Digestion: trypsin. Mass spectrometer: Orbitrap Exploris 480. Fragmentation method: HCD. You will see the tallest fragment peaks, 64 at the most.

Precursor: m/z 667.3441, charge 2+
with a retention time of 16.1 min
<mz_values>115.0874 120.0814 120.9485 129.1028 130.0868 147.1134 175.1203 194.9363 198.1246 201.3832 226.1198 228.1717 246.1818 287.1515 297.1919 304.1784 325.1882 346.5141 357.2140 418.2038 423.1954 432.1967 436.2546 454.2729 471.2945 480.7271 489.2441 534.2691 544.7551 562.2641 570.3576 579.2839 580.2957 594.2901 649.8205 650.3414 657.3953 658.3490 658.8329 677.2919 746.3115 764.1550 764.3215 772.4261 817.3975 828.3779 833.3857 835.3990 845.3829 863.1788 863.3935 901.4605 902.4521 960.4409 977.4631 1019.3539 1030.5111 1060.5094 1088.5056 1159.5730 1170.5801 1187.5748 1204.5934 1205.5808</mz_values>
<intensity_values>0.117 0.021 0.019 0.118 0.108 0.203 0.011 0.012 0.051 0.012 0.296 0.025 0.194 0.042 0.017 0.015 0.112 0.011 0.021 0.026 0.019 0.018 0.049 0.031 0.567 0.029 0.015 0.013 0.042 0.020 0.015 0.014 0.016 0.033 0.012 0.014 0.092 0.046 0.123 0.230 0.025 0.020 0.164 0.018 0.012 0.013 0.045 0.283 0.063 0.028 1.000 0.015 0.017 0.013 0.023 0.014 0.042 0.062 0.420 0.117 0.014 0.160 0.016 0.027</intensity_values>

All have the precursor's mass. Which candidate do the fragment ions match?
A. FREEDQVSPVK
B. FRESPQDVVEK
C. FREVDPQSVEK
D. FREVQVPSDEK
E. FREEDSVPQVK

FREEDSVPQVK, listed as E. b and y ions matched in the spectrum: 13 for A, 6 for B, 6 for C, 6 for D and 20 for E.

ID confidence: high
Annotation:
863.39 b7
471.29 y4
1088.51 b9
226.12 internal-PQ
835.40 a7
677.29 b5
147.11 y1
246.18 y2
764.32 b6
1187.57 b10
658.83 prec-NH3^2
129.10 y1-H2O
1159.57 a10
325.19 internal-VPQ
130.09 y1-NH3
657.40 y6
845.38 b7-H2O
1060.51 a9
198.12 internal-PQ-CO
544.76 b9^2
1030.51 y9
287.15 b2-NH3
594.29 b10^2
454.27 y4-NH3
480.73 b8^2
228.17 y2-H2O
746.31 b6-H2O
120.08 Imm-F
357.21 y3-NH3
562.26 b4
423.20 b7-H2O^2
772.43 y7
432.20 b7^2
304.18 b2
901.46 y8
570.36 y5
534.27 a4
960.44 b8